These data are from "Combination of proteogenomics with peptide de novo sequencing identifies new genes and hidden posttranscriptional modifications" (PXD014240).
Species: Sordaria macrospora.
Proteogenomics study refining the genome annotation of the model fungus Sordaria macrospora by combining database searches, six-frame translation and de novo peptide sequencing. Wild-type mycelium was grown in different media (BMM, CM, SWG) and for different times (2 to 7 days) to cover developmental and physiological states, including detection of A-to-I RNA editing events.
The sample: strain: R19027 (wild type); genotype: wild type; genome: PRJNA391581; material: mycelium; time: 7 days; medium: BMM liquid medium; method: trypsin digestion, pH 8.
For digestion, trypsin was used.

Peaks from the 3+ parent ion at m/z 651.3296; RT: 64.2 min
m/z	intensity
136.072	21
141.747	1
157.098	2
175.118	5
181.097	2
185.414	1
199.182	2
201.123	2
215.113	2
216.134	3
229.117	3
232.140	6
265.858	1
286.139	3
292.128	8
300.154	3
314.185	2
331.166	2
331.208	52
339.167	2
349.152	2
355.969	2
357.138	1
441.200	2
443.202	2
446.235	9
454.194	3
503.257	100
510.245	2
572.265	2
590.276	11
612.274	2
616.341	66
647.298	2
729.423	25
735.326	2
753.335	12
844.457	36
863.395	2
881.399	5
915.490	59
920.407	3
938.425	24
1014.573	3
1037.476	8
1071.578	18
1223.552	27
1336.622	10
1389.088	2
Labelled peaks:
| m/z | ion |
|---|---|
| 175.118 | y1 +R |
| 232.140 | y2 +G |
| 331.208 | y3 +V |
| 446.235 | y4 +D |
| 503.257 | y5 +G |
| 616.341 | y6 +L |
| 729.423 | y7 +L |
| 844.457 | y8 +D |
| 915.490 | y9 +A |
| 1071.578 | y11 +GV |
| 216.134 | b2 +SK |
| 590.276 | b6 |
| 753.335 | b7 +Y |
| 881.399 | b8 +Q |
| 441.200 | b8++ |
| 938.425 | b9 +G |
| 1037.476 | b10 +V |
| 1223.552 | b12 +AD |
| 612.274 | b12++ |
| 1336.622 | b13 +L |
| 215.113 | y2-NH3 |
| 314.185 | y3-NH3 |
| 572.265 | b6-H2O |
| 735.326 | b7-H2O |
| 863.395 | b8-H2O |
| 920.407 | b9-H2O |
| 510.245 | b10-H2O++ |
| 157.098 | internal GV |
| 201.123 | internal DL-CO |
| 229.117 | internal DL |
| 286.139 | internal VAD |
| 292.128 | internal YQ |
| 300.154 | internal ADL |
| 349.152 | internal YQG |
Candidate peptides:
* SKDTSAYQGVADLLGDVGR | near certain
Modified residues: none | Formula: C82H134N24O31 | Cleavages seen: 14 of 18 | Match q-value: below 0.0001 | Protein match: Leukotriene A(4) hydrolase (SMACR_06601, A0A8S9A0U2) | Protein's organism: Sordaria macrospora | Precursor neutral mass: 1950.967 Da | Order taken from the database: S1-K2, D3-A6